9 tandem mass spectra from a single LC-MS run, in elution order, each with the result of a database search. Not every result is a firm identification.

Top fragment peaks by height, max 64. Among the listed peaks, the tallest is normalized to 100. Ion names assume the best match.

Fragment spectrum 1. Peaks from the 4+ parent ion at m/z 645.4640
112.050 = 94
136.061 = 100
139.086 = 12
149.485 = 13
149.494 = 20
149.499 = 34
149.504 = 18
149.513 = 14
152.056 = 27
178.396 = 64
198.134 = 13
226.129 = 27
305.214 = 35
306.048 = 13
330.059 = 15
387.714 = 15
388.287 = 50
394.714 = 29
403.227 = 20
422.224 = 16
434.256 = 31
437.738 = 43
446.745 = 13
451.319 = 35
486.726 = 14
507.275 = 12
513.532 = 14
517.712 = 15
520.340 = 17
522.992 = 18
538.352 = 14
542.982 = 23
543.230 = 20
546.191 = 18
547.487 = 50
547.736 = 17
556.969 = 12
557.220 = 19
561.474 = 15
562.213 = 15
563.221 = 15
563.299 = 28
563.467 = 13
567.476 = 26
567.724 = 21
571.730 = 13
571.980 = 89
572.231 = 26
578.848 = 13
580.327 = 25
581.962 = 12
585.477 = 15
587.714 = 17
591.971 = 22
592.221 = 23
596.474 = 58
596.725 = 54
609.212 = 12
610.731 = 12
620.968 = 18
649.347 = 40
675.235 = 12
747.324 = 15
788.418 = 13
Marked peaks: no assignments
Match: no peptide assigned

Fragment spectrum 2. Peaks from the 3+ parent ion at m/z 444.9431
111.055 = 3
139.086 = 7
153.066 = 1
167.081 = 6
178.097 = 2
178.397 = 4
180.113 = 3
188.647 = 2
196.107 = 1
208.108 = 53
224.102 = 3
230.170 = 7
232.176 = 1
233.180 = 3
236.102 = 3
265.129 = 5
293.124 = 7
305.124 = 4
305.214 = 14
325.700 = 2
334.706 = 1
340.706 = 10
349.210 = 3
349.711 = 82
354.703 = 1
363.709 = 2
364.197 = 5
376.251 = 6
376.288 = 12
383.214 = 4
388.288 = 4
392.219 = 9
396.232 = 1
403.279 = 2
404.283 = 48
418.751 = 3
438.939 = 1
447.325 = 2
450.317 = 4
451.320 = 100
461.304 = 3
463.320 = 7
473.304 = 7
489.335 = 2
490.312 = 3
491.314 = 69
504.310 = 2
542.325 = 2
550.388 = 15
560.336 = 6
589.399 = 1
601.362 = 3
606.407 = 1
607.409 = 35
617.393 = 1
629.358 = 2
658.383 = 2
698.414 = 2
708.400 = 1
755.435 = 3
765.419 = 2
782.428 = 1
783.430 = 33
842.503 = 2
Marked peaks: no assignments
Match: unassigned

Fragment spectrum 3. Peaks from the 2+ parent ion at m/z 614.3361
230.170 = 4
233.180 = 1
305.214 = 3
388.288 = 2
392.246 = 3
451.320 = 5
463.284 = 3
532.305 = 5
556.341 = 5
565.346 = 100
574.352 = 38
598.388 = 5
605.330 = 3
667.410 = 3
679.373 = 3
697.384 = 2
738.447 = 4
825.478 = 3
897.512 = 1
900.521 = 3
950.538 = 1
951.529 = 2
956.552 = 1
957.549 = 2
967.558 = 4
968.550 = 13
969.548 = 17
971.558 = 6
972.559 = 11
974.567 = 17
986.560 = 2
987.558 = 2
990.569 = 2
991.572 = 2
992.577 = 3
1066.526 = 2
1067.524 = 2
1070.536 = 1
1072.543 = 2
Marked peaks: no assignments
Match: unidentified

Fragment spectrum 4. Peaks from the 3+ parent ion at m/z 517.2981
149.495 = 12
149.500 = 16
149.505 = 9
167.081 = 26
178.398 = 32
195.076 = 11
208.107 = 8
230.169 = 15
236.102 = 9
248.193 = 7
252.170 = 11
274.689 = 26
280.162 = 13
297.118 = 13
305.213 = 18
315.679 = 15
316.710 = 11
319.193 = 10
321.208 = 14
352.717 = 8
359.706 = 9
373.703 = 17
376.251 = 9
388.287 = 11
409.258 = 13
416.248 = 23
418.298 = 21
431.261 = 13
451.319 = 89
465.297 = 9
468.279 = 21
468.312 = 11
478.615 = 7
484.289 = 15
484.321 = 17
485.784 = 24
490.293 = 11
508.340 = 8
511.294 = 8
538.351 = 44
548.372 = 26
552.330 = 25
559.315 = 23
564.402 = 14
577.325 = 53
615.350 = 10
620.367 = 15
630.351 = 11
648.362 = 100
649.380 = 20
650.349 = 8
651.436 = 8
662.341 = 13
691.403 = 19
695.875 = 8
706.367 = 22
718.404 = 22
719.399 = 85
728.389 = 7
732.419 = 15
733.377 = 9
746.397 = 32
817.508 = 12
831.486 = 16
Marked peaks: 451.32 (y1) | 548.37 (y2) | 274.69 (y2^2) | 559.32 (y7^2) | 648.36 (b3) | 630.35 (b3-H2O) | 728.39 (b4-NH3) | 620.37 (a3) | 511.29 (precursor-H2O^3) | 305.21 (intact tag)
Match: [+304.2071]-QQSPQEPK[+304.2071]
Conf.: outside chance

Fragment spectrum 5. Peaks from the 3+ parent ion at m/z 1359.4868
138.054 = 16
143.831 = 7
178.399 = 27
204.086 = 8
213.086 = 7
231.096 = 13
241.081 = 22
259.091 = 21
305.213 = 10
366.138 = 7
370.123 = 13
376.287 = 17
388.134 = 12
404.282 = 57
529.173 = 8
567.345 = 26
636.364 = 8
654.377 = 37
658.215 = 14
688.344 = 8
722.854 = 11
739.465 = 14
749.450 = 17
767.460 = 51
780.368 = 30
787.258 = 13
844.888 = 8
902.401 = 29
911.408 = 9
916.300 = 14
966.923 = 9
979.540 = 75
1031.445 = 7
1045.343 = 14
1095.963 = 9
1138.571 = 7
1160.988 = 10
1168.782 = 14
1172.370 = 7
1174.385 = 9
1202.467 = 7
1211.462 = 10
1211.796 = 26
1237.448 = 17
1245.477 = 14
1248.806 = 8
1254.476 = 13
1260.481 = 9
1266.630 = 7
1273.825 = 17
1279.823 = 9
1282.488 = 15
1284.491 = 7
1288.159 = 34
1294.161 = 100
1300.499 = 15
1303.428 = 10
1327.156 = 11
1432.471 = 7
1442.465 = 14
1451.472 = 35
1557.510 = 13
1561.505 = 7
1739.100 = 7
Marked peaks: no assignments
Match: none found

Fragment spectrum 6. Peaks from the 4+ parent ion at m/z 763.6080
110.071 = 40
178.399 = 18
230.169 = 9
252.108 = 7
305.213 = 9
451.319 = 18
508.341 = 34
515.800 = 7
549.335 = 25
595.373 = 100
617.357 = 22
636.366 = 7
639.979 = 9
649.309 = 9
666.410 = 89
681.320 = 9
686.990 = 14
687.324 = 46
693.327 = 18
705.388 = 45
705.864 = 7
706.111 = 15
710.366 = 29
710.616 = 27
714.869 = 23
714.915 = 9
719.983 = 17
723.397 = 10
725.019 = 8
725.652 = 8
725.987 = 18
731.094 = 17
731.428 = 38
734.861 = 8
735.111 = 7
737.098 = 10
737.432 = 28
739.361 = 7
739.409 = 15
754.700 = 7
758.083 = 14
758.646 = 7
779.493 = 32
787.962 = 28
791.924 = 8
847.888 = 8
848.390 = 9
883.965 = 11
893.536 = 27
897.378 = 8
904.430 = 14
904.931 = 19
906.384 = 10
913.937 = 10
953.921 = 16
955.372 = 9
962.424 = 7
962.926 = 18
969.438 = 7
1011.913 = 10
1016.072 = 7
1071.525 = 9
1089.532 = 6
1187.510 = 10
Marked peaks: no assignments
Match: unidentified

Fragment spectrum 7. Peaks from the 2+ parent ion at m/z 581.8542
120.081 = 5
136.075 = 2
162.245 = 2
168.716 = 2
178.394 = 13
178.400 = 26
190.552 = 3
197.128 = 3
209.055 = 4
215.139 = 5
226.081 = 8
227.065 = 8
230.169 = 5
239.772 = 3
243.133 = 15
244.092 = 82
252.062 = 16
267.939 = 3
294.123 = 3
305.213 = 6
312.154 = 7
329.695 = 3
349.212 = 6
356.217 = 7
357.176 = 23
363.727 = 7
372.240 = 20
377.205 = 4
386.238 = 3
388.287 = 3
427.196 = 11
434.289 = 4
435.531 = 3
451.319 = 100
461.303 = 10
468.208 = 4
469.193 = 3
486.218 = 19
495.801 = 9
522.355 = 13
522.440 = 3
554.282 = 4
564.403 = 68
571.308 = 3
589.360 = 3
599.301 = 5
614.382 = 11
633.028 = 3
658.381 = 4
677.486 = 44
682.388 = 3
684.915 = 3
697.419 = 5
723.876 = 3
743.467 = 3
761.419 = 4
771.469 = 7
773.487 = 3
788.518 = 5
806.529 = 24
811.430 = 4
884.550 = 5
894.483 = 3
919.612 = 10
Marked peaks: 451.32 (y1) | 564.40 (y2) | 677.49 (y3) | 486.22 (b5) | 599.30 (b6) | 434.29 (y1-NH3) | 468.21 (b5-H2O) | 571.31 (a6) | 305.21 (intact tag)
Match: [+42.0106]-ADSGLLLK[+304.2071]
Conf.: outside chance

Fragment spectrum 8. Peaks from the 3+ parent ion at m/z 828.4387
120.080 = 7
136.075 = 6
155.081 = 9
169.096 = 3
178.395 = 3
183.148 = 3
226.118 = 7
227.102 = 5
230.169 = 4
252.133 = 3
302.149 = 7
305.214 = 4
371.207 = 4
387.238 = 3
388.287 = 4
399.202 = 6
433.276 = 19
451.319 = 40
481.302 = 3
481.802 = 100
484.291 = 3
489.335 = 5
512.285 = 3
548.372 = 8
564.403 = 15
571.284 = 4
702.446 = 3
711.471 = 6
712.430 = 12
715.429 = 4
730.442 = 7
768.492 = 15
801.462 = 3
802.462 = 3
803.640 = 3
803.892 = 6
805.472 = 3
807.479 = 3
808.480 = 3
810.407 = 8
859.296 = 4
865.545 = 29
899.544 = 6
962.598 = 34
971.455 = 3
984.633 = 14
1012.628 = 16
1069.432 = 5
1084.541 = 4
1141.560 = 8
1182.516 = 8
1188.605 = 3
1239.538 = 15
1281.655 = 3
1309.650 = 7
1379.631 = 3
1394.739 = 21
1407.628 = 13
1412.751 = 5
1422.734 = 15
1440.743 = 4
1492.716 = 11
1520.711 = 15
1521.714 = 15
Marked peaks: no assignments
Match: unidentified

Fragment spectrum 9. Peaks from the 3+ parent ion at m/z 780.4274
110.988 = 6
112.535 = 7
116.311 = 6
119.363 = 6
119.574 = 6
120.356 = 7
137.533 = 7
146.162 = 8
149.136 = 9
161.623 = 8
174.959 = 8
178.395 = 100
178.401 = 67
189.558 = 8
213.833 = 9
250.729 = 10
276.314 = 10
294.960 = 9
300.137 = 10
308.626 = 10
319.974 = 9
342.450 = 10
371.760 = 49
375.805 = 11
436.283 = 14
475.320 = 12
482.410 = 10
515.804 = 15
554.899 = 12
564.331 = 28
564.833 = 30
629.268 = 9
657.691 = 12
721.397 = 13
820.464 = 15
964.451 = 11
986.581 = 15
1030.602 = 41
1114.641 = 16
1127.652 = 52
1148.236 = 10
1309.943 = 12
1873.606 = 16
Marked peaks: 721.40 (y6) | 820.46 (y7) | 1030.60 (y9) | 515.80 (y9^2) | 1127.65 (y10) | 564.33 (y10^2) | 475.32 (b2) | 986.58 (b7-H3PO4) | 1114.64 (b8-H3PO4) | 564.83 (y10^2 isotope)
Match: [+304.2071]-GILS[+79.9663]ITDQPPLVQAIFSR
Conf.: favoured
Other possibilities: [+304.2071]-GILSIT[+79.9663]DQPPLVQAIFSR - outside chance
The doubt is over which residue is modified.
From protein: Serine/threonine-protein phosphatase 6 regulatory ankyrin repeat subunit C (ANKRD52, Q8NB46)
Location: 2-19

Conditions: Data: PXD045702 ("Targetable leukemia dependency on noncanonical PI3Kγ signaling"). Organism of origin: Homo sapiens. The study examines the dependency of acute leukemia cells on noncanonical PI3Kγ signaling, including PAK1 as a substrate, and the effects of the PI3Kγ inhibitor eganelisib. These runs are two injections of one TMTpro-18plex multiplexed phosphopeptide-enriched sample, so the conditions are mixed within each run. Conditions of this sample: extract: phosphopeptide enrichment (Fe-NTA). enzyme=trypsin. The mass spectrometer used was Orbitrap Fusion Lumos, with HCD as the fragmentation method.